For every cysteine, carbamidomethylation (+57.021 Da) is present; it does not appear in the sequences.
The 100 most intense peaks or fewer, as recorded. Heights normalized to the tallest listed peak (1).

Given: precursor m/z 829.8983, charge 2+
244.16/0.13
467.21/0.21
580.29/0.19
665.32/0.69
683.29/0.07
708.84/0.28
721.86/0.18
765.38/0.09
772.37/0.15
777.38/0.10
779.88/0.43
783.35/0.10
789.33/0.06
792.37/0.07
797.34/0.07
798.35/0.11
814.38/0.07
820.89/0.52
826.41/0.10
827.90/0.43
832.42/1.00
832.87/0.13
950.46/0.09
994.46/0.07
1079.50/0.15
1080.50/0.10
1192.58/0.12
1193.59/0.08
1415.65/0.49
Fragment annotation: y5+ (665.32), y7+ +GK(+100.02) (950.46), y8+ +E (1079.50), y9+ +L (1192.58), y11++ +LH (721.86), y12++ +T (772.37), b4+ (467.21), b5+ +L (580.29), b8+ +EGK(+100.02) (994.46), b11++ +ELE (683.29), parent-H2O++ (820.89), y8+ isotope (1080.50), y9+ isotope (1193.59)
Proposed sequence: DTLHLEGK(+100.02)ELEFK
Estimated confidence: 45%
Other possibilities: DTLHLEGKELEFK(+100.02) (prob. 5%); none of these (prob. 50%)
These differ only in where the modification sits.
Measured neutral mass: 1657.782 Da

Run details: Cleaved with trypsin. Fragment m/z values are accurate only to about 0.5.